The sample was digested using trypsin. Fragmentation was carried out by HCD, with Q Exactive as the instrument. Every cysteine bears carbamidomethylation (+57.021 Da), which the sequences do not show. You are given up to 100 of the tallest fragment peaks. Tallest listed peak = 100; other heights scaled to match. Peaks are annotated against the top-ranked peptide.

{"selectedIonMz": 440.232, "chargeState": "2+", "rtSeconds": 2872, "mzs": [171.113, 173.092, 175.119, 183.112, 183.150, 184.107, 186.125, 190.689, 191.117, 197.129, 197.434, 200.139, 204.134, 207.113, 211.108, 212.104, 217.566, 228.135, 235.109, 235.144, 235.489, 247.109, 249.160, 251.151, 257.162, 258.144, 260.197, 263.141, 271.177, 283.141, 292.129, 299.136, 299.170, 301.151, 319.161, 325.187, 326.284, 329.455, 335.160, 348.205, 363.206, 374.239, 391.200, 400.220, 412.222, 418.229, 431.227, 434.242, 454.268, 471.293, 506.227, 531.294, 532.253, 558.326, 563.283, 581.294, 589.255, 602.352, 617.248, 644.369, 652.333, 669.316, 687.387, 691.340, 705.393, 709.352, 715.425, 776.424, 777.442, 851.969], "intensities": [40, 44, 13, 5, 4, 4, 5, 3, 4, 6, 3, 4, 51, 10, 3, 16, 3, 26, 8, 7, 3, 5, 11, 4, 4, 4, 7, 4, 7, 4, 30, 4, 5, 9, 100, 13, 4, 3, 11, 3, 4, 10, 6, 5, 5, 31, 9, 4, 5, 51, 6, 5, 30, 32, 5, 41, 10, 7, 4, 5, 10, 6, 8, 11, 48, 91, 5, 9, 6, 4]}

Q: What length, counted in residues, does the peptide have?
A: Its length is 9 residues.

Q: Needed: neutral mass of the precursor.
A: Evaluating 2 × (m/z − 1.00728) gives 878.449 Da.

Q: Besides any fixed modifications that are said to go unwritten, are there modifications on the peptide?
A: Yes: deamidation on N7.

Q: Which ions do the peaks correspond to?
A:
* 204.134 = y2
* 319.161 = y3
* 418.229 = y4
* 581.294 = y5
* 652.333 = y6
* 709.352 = y7
* 171.113 = b2
* 228.135 = b3
* 299.170 = b4
* 186.125 = y2-H2O
* 301.151 = y3-H2O
* 400.220 = y4-H2O
* 200.139 = a3
* 271.177 = a4
* 431.227 = precursor-H2O++
* 207.113 = int(AY-CO)
* 235.109 = int(AY)
* 235.144 = int(YV-CO)
* 263.141 = int(YV)
* 292.129 = int(GAY)
* 391.200 = int(GAYV)

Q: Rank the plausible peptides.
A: {"GLGAYVN(deam)GK": "99%"}

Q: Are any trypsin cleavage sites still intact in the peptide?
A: Zero missed sites.